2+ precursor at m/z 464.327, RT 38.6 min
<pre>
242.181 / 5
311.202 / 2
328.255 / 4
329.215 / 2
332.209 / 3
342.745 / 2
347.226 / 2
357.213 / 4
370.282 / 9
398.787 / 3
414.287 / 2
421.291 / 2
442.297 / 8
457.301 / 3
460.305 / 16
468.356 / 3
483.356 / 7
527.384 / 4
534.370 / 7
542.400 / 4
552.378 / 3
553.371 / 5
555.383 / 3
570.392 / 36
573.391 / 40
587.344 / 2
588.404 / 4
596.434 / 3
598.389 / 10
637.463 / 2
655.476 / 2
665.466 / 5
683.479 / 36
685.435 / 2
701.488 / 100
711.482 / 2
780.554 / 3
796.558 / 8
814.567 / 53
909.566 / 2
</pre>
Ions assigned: y_3 = 332.21, y_4 = 460.31, y_5 = 573.39, y_6 = 701.49, y_7 = 814.57, b_4 = 468.36, b_5 = 596.43, b_6 = 683.48, b_7 = 796.56, b_7 2+ = 398.79, y_4-H2O = 442.30, y_5-H2O = 555.38, y_6-NH3 2+ = 342.75, b_6-H2O = 665.47, a_6 = 655.48, internal LK = 242.18, internal LKS-H2O = 311.20, internal LKS = 329.22, internal KLK = 370.28, internal LKLK = 483.36
Best candidate: ILKLKSLL (60%) or ILLKSKLL (35%)
More than one peptide fits the precursor and some of the fragments.
Neutral mass: 926.639 Da

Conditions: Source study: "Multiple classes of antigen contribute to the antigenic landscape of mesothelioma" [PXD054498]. Sample source (organism): Homo sapiens. The peptides were measured without protease digestion. Acquisition was done on Bruker Daltonics timsTOF series.